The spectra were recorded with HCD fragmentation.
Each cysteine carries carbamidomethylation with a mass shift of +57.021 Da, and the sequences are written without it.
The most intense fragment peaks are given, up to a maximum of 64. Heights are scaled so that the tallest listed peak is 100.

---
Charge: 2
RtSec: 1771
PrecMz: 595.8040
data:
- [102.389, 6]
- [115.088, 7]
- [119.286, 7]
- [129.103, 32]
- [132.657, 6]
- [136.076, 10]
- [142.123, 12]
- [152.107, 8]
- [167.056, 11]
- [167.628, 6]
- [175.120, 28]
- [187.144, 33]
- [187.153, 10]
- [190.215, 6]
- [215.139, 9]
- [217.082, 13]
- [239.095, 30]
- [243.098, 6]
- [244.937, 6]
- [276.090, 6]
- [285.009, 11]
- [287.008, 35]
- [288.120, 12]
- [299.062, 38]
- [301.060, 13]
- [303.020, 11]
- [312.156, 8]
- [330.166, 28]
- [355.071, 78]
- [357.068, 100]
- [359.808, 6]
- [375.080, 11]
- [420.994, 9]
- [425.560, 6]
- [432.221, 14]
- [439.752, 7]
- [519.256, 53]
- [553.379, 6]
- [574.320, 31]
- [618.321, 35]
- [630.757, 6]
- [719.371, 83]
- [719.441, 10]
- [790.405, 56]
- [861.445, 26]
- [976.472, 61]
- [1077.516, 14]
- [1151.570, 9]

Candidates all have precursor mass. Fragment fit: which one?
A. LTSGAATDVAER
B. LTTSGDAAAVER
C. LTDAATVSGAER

LTDAATVSGAER, listed as C. Matched b and y ions by option: 4 for A, 4 for B and 11 for C.

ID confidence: 0.99
Identified fragments:
ion	m/z
y1	175.12
a2	187.14
b2	215.14
int(TD)	217.08
int(TDA)	288.12
b3-H2O	312.16
b3	330.17
y4	432.22
y5	519.26
y6	618.32
y7	719.37
y8	790.41
y9	861.45
y10	976.47
y11	1077.52